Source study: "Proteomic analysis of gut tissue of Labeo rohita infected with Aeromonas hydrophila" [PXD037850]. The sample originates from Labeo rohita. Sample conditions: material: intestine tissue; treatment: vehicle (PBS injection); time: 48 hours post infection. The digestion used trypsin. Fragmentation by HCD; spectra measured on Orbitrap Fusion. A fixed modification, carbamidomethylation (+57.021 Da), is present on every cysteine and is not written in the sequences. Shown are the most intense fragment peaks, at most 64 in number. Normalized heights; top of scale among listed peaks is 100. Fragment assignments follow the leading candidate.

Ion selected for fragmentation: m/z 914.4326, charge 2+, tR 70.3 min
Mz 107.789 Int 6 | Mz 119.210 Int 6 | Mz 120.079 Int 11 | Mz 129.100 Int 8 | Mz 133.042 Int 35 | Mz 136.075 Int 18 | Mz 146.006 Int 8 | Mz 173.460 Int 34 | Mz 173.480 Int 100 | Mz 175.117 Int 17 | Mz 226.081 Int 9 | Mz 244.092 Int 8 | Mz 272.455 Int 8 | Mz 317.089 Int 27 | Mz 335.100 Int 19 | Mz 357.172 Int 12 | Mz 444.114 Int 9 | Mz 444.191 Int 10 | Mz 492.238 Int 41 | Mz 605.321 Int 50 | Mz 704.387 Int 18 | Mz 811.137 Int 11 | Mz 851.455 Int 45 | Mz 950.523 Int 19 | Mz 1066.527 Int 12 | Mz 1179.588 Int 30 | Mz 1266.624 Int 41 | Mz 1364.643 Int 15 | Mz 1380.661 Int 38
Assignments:
120.08  imm(F)
133.04  imm(C(cam))
175.12  y(1)+
317.09  b(3)-H2O+
335.10  b(3)+
492.24  y(4)+
605.32  y(5)+
704.39  y(6)+
851.46  y(7)+
950.52  y(8)+
1179.59  y(10)+
1266.62  y(11)+
1380.66  y(12)+
Sequences that fit:
1) SSCLNSNDVFVLSTER 0.99
Elemental formula: C75H122N22O29S
Matched intensity: 59%
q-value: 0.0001
Neutral mass: 1826.851 Da